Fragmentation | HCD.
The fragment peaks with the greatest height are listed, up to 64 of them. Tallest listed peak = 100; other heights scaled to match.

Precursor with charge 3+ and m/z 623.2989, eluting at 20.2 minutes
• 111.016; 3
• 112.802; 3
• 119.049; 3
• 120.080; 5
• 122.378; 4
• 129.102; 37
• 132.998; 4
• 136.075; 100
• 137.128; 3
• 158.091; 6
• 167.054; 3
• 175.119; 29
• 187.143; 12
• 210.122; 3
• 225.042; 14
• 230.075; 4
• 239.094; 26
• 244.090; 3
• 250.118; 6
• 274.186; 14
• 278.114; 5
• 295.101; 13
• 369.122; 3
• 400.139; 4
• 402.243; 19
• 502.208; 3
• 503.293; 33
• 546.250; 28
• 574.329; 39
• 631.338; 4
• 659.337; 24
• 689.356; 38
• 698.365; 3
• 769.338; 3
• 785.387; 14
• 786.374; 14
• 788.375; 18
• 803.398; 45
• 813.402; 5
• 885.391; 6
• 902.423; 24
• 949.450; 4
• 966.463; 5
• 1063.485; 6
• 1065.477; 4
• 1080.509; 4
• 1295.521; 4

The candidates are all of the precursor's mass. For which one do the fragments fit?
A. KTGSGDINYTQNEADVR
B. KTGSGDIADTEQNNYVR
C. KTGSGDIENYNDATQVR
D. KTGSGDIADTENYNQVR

(C)

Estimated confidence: almost certain, 99%
Assigned peaks:
imm Y: 136.08
y1-NH3+: 158.09
y1+: 175.12
internal ND: 230.08
internal EN: 244.09
internal NY-CO: 250.12
y2+: 274.19
internal NY: 278.11
y3+: 402.24
y4+: 503.29
b6+: 546.25
y5+: 574.33
a7+: 631.34
b7+: 659.34
y6+: 689.36
y7-H2O+: 785.39
y7-NH3+: 786.37
b8+: 788.38
y7+: 803.40
b9-NH3+: 885.39
b9+: 902.42
y8-NH3+: 949.45
y8+: 966.46
y9-NH3+: 1063.49
b10+: 1065.48
y9+: 1080.51